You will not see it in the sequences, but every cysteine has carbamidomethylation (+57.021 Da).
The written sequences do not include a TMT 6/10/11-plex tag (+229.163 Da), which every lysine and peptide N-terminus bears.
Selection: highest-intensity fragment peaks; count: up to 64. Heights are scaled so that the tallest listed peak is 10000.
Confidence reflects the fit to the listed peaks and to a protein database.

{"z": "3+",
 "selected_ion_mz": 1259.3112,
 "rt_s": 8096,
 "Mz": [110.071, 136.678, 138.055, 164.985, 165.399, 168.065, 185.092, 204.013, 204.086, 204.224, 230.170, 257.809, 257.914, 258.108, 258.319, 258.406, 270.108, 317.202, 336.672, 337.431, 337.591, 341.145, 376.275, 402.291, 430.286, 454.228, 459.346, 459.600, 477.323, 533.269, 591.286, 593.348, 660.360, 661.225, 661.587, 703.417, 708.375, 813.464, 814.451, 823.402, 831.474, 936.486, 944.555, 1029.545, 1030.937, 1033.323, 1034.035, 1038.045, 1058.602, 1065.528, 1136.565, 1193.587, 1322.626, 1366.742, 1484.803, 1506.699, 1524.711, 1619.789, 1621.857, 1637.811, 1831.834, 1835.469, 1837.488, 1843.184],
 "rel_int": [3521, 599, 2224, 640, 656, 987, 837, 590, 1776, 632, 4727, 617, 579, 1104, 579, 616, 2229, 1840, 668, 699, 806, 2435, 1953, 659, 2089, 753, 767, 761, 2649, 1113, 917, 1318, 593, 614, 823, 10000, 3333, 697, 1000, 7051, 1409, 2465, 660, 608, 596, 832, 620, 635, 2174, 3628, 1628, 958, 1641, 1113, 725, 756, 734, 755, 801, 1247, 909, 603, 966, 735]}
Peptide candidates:
1. SLYDDIEAGETTLPGDAIHTM[+15.9949]IENLQPETK (prob. 90%)
PTMs: oxidation on M21
Precursor mass error: +5.4 ppm
Source protein: Collagen alpha-1(XII) chain (Col12a1, Q60847)
Position in protein: 941-970
Protein's organism: Mus musculus
Interpreted peaks: imm. H (110.071), cleaved tag (230.170), internal-EAG (258.108), internal-PGD (270.108), b1 (317.202), internal-PGDA (341.145), y1 (376.275), a2 (402.291), b2 (430.286), internal-PGDAI (454.228), y2 (477.323), internal-PGDAIH (591.286), b3 (593.348), y4 (703.417), b4 (708.375), y5-H2O (813.464), y5-NH3 (814.451), b5 (823.402), y5 (831.474), b6 (936.486), y6 (944.555), y7 (1058.602), b7 (1065.528), b8 (1136.565), b9 (1193.587), b10 (1322.626), y11-CH4SO (1484.803), b12 (1524.711), b13-H2O (1619.789), b13 (1637.811)

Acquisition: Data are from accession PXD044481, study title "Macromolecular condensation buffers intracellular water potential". This one is from Mus musculus. enzyme=trypsin. Acquisition details: instrument Q Exactive, fragmentation HCD.